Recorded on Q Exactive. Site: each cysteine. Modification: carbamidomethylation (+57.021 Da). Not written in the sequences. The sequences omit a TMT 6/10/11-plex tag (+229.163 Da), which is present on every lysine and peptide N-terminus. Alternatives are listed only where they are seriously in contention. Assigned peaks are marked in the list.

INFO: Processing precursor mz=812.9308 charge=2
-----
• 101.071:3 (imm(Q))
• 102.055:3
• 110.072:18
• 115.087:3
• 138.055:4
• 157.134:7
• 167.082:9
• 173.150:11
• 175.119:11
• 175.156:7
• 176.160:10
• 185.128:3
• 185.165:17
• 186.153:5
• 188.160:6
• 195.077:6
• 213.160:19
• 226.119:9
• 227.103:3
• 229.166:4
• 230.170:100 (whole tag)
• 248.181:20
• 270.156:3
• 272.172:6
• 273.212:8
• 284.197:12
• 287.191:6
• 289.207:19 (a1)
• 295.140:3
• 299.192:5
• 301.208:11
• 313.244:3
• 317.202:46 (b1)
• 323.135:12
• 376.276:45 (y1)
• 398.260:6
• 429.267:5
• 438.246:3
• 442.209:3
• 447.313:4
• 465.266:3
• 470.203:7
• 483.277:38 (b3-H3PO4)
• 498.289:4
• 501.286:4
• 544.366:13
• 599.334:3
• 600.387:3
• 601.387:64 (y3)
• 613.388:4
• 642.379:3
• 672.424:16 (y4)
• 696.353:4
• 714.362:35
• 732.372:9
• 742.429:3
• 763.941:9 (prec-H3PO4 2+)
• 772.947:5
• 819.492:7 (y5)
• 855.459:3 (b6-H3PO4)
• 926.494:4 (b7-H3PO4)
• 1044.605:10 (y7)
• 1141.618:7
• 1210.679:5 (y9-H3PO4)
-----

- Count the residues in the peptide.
  It has 10 residues.

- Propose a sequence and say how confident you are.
  SPS(+79.97)PQFAPQK (prob. 98%)